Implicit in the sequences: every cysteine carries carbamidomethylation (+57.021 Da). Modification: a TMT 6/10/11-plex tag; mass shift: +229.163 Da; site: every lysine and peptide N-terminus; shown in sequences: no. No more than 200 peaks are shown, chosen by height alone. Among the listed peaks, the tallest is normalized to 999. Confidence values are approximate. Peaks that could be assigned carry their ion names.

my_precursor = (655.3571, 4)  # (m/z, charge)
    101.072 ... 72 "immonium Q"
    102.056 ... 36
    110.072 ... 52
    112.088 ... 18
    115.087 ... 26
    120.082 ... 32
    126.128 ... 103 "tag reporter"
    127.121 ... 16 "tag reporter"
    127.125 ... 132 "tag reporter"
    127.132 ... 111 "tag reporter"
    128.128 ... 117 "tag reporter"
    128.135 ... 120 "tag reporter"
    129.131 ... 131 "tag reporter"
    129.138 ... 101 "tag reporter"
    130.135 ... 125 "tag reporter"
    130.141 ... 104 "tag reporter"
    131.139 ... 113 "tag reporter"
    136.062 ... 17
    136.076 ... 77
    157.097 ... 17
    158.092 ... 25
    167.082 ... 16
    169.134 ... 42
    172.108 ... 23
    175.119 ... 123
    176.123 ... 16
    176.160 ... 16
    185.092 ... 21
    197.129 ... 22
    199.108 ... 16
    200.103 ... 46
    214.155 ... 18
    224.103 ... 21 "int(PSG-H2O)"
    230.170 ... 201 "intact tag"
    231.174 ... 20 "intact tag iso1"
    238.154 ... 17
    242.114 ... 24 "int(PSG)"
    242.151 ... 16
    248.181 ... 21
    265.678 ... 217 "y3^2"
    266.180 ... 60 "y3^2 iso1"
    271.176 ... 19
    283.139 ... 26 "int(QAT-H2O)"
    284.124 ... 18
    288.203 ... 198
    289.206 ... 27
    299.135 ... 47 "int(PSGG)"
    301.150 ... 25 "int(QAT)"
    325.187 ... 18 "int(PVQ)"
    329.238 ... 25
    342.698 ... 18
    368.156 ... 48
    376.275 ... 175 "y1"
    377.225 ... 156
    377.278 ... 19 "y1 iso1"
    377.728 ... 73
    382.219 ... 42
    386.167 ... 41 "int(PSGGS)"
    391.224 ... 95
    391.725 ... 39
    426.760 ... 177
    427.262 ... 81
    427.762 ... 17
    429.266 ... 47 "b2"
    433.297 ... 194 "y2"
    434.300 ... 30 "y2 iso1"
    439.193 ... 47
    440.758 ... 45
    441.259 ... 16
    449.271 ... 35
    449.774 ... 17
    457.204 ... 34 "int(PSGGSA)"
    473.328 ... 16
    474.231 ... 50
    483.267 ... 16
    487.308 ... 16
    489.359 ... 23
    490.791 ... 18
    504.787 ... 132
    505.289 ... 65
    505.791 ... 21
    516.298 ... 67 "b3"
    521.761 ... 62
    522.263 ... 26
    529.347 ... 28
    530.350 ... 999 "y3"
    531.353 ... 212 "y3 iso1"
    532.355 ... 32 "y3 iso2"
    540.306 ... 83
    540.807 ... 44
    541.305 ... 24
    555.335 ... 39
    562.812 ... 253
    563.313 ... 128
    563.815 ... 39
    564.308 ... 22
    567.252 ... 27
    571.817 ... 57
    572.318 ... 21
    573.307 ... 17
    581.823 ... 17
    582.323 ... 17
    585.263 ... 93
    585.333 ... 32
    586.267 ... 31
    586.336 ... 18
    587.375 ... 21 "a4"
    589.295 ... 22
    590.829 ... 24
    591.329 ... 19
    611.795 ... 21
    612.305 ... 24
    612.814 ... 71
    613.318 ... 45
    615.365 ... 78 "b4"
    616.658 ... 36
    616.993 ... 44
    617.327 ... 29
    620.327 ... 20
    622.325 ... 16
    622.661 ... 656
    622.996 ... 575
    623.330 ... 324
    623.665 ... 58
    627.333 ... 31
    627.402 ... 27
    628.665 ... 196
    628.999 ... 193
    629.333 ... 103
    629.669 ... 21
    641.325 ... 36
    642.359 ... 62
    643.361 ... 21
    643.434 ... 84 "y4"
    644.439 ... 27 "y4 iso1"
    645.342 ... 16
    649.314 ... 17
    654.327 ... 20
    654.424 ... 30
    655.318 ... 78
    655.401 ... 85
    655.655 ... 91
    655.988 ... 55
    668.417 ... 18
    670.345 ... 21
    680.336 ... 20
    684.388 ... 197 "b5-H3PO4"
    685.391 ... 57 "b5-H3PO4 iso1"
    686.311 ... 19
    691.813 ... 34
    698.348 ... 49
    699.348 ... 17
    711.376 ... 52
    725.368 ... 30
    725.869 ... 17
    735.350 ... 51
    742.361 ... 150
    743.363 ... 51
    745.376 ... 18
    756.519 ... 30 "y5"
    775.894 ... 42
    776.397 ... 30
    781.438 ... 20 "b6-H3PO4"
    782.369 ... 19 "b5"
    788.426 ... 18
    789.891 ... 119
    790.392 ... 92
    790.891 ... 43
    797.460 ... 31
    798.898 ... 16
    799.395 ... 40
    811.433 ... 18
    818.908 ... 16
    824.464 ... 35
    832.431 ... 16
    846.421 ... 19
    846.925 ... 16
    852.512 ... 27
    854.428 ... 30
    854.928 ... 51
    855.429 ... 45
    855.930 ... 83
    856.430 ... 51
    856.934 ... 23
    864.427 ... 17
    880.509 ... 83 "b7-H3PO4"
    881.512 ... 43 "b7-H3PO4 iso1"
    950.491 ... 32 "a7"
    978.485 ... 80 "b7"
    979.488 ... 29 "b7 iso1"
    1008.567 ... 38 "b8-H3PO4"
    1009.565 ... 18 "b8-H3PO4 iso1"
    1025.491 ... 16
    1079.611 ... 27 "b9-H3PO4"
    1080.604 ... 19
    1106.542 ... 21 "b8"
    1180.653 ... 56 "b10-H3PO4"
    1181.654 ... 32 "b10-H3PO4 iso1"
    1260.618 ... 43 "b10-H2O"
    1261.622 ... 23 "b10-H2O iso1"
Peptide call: AQSVS(+79.97)PVQATPSGGSAQLLPGK (prob. 0.99)
Mods: phosphorylation on S5
Precursor mass error: +4.2 ppm
Bond coverage: 11 of 21
Observed mass: 2617.399 Da

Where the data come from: organism=Rattus norvegicus. Sample conditions: strain: INS-1E; material: cell lysate; medium: Krebs-Ringer bicarbonate HEPES buffer; extract: TiO2 phosphopeptide-enriched; multiplexed conditions: high glucose 16.7 mM and low glucose 2.5 mM at 5, 30 and 60 min. Digestion enzyme: trypsin. Data acquired on LTQ Orbitrap Elite.